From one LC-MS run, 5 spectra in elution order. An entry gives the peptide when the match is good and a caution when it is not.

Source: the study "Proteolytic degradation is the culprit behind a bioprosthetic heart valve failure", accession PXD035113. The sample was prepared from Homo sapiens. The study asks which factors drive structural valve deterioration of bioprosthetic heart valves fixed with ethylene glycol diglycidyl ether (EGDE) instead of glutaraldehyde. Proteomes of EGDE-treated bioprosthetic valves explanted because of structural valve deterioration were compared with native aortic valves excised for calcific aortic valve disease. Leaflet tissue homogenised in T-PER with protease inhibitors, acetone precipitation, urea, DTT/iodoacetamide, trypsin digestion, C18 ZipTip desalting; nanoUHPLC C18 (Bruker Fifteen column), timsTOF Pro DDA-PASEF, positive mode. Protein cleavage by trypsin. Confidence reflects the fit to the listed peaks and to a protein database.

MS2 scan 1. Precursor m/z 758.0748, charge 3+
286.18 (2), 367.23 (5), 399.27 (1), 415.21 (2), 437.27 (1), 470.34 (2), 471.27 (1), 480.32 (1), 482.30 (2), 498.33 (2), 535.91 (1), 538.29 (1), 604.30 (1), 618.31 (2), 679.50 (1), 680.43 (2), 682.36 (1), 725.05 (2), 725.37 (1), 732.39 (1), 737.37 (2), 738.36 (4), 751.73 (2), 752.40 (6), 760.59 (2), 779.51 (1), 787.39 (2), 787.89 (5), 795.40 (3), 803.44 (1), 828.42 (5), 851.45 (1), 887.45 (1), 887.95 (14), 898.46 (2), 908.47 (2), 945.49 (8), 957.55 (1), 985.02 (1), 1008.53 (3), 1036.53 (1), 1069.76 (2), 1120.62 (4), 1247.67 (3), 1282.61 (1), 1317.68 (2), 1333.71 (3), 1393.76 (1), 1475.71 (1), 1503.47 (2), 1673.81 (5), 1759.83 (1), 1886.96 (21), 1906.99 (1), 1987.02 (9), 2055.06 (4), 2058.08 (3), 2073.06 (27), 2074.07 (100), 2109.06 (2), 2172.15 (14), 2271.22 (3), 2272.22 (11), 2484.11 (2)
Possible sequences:
- VVSVLTVVHQDWLNGK[Carboxymethyl]EYK (30%)
Explained peaks: b3 at 286.18, b4-18 at 367.23, a5 at 470.34, b5-18 at 480.32, b5 at 498.33, b7-18 at 680.43, b12(2+) at 682.36, y18(3+) at 725.05, y11(2+) at 738.36, p-17(3+) at 752.40, b8-18 at 779.51, y12(2+) at 787.89, y13-18(2+) at 828.42, y14(2+) at 887.95, y16-18(2+) at 985.02, y11 at 1475.71, y13 at 1673.81, y16 at 1987.02, y17 at 2074.07, b18-17 at 2109.06

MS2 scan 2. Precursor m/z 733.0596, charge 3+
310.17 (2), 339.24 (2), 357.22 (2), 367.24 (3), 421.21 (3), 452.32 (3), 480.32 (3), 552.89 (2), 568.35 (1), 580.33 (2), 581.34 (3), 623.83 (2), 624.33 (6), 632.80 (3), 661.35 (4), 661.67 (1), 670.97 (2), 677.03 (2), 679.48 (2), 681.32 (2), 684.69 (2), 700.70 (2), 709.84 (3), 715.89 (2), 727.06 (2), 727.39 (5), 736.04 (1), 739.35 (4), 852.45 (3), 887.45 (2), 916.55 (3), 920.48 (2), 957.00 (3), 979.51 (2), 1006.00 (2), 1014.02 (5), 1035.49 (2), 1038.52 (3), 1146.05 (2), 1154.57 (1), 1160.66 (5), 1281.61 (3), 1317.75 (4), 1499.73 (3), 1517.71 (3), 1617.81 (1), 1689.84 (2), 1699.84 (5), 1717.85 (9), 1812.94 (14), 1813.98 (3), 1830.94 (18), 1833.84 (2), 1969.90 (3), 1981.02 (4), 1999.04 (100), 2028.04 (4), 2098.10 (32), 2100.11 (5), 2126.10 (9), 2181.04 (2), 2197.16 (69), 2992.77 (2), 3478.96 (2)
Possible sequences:
- VVSVLTVVHQDWLN[Ammonia-loss]GKEYK (20%)
- VVSVLTVVHQ[Ammonia-loss]DWLNGKEYK (15%)
The doubt is over which residue is modified.
Explained peaks (top candidate): y2 at 310.17, b4-18 at 367.24, y3-18 at 421.21, b5-18 at 480.32, b11-18(2+) at 580.33, y5 at 624.33, p-18(3+) at 727.06, p-17(3+) at 727.39, b9-18 at 916.55, y12 at 1499.73, y14 at 1699.84, y15 at 1812.94, y17-18 at 1981.02, y17 at 1999.04, y18 at 2098.10, p at 2197.16

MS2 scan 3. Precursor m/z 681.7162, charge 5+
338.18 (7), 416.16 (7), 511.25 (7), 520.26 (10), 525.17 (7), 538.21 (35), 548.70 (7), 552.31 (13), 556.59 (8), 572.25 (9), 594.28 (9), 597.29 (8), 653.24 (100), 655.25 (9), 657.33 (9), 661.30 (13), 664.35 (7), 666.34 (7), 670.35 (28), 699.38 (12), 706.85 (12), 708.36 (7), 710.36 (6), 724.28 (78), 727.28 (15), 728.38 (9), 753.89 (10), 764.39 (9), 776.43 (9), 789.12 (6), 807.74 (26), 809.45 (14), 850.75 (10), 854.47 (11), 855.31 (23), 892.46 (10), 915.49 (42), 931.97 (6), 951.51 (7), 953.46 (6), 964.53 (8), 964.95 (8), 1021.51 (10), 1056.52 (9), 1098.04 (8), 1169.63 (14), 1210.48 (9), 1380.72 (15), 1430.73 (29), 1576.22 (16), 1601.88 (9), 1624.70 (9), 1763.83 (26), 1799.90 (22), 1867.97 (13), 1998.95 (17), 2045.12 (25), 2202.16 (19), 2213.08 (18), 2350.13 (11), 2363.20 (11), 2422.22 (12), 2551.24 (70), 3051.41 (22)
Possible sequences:
- SLHTLFGDK[Carbamidomethyl]LC[Carbamidomethyl]TVATLRETYGEMADC[Carbamidomethyl]C[Carbamidomethyl]AK (20%)
- SLHTLFGD[Carbamidomethyl]KLC[Carbamidomethyl]TVATLRETYGEMADC[Carbamidomethyl]C[Carbamidomethyl]AK (15%)
The doubt is over which residue is modified.
Explained peaks (top candidate): b3 at 338.18, b9-17(2+) at 520.26, y4 at 538.21, b5 at 552.31, y5 at 653.24, b6 at 699.38, b12-18(2+) at 706.85, y6 at 724.28, b21(3+) at 807.74, b22(3+) at 850.75, y7 at 855.31, b10 at 1169.63, b12 at 1430.73

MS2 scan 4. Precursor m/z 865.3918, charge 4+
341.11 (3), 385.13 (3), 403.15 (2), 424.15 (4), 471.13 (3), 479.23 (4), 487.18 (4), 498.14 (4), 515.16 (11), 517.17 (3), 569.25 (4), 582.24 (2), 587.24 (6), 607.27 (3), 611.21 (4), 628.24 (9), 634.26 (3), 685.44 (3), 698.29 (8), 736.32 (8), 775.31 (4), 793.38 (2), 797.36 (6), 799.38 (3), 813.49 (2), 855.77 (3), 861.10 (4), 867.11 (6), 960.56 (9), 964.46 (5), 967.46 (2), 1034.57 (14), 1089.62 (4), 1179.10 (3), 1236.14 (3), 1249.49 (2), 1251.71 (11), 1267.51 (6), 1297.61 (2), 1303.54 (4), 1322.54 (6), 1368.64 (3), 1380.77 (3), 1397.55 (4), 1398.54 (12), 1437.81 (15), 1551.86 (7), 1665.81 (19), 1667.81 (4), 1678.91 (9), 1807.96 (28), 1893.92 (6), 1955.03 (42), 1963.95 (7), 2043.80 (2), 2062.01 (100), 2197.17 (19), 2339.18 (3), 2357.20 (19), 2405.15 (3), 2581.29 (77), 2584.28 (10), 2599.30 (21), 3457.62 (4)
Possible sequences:
- SHC[Carbamidomethyl]IAEVENDE[Dehydrated]MPADLPSLAADFVESKDVC[Carbamidomethyl]K (15%)
- SHC[Carbamidomethyl]IAEVE[Dehydrated]NDEMPADLPSLAADFVESKDVC[Carbamidomethyl]K (15%)
- SHC[Carbamidomethyl]IAEVEND[Dehydrated]EMPADLPSLAADFVESKDVC[Carbamidomethyl]K (10%)
The doubt is over which residue is modified.
Explained peaks (top candidate): b3 at 385.13, b5 at 569.25, b6 at 698.29, b7 at 797.36, y8 at 964.46, b11-17 at 1249.49, y11 at 1297.61, y12 at 1368.64, b12 at 1397.55, y15 at 1665.81, y17 at 1893.92, y19 at 2062.01

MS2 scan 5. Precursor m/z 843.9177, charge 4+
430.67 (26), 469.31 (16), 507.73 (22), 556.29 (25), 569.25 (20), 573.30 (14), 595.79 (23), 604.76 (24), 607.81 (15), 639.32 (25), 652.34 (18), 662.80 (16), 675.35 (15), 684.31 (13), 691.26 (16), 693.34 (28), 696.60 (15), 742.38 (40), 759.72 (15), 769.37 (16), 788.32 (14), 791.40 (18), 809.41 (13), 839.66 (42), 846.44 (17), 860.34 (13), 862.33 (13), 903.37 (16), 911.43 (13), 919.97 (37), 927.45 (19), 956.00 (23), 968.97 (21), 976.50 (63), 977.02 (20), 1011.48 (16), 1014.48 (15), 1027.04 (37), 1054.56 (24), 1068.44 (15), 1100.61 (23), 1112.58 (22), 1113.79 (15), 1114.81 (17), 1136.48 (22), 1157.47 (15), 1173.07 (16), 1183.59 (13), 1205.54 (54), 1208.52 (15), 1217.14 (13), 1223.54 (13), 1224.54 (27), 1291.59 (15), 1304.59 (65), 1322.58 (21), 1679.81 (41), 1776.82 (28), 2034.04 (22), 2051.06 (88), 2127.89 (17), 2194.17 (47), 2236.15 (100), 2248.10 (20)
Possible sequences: no reliable match